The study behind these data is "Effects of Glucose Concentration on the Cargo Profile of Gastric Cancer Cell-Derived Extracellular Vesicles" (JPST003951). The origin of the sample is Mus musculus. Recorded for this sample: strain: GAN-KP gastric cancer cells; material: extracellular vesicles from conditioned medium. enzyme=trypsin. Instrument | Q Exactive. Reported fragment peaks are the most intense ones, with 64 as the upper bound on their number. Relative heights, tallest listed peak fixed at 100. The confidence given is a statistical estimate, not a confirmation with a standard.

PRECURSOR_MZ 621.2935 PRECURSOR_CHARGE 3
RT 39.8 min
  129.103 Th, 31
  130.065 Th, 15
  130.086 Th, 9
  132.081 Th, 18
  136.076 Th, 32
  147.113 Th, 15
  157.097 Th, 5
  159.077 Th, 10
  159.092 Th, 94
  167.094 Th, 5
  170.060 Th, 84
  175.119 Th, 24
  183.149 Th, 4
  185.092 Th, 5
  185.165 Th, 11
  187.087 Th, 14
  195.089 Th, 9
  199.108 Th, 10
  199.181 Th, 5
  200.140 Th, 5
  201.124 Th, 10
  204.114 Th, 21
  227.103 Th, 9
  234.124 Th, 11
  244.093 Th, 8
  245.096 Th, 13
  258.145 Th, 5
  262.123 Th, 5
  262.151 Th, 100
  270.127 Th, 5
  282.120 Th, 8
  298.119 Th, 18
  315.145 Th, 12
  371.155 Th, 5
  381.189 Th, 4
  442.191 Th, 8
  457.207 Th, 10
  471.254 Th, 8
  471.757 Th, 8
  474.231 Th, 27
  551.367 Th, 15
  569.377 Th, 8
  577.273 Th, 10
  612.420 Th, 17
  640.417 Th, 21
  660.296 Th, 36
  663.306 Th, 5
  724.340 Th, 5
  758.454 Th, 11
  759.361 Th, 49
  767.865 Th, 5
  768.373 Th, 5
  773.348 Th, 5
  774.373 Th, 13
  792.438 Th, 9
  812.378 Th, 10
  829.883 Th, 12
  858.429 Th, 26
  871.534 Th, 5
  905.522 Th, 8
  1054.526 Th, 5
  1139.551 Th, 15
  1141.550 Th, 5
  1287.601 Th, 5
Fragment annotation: 175.119 y1 +R; 262.151 y2 +S; 474.231 y4 +PD; 660.296 y6 +GE; 759.361 y7 +V; 858.429 y8 +V; 1139.551 y11 +SGH; 774.373 y14^2+ +NFF; 315.145 b2 +WQ; 457.207 y4-17; 829.883 y15-17^2+; 298.119 b2-17; 129.103 internal VG-28; 157.097 internal VG; 167.094 internal GH-28; 195.089 internal GH; 199.108 internal EP-28; 227.103 internal EP; 282.120 internal SGH; 381.189 internal SGHV; 159.092 immonium W
Candidate sequences:
1) WQNFFSGHVVGEPDSR	confident, 99%
Modifications: none | Elemental formula: C84H116N24O25 | Theoretical neutral mass: 1860.8543 Da | Share of listed intensity explained: 52% | Cleavages seen: 8 of 15 | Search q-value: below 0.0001 | Source protein: Disintegrin and metalloproteinase domain-containing protein 17 (Adam17, Q9Z0F8) | Protein positions: 111-126 | Protein's organism: Mus musculus | Precursor neutral mass: 1860.859 Da | Stretches of unproven order: W1-Q2, N3-F5, S6-H8, G11-E12, P13-D14